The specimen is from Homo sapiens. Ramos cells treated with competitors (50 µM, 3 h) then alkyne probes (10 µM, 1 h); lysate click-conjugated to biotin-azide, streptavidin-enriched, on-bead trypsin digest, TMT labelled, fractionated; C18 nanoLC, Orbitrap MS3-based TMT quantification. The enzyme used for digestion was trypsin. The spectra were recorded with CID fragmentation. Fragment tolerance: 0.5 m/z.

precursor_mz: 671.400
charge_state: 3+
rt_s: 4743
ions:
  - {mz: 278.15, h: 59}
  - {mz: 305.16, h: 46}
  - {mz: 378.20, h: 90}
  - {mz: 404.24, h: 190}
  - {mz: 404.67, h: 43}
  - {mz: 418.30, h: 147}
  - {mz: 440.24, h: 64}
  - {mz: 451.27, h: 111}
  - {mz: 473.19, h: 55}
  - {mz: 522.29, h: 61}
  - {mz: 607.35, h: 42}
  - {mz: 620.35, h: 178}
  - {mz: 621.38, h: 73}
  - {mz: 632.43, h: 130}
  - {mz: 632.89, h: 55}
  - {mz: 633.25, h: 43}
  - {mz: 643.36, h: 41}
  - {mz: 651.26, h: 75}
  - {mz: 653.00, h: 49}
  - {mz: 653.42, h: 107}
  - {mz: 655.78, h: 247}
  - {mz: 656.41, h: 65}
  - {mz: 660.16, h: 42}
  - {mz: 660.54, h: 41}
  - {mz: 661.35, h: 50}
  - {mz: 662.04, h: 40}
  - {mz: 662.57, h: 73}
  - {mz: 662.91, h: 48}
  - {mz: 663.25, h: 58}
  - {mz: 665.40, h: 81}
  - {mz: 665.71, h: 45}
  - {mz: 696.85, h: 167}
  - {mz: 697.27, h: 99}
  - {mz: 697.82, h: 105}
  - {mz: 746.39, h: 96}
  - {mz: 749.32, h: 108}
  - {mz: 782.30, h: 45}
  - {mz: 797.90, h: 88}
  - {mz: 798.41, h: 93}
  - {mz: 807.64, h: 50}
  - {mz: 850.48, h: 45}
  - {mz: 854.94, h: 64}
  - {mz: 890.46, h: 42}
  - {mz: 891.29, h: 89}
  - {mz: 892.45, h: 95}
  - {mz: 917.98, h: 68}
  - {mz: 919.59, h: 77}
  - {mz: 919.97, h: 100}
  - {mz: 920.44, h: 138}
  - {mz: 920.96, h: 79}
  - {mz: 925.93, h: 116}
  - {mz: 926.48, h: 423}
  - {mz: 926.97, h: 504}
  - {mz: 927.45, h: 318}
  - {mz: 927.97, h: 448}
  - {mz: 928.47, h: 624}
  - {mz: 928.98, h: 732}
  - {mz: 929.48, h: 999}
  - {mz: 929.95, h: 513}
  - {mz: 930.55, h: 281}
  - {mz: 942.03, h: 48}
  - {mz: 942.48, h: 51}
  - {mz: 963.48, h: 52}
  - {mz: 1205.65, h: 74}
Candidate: (tmtpro)-LSDETLLEISK(tmtpro)R
Confidence in the match: 90%
Modified residues: a TMTpro tag on the N-terminus and a TMTpro tag on K11 | Elemental formula: C76[13C]14H156N18[15N]4O28 | Calculated monoisotopic mass: 2011.1811 Da | Cleavages seen: 9 of 11 | Protein's organism: Homo sapiens | Measured neutral mass: 2011.178 Da
Identified fragments: 404.24: y4++, 418.30: b1+, 607.35: y2+, 620.35: b3+, 621.38: b3+ isotope, 632.43: y8++, 660.16: b9++, 665.40: precursor-H2O+++, 696.85: y9++, 749.32: b4+, 798.41: y11++, 807.64: y4+, 850.48: b5+, 919.97: b11++, 963.48: b6+, 1205.65: b8+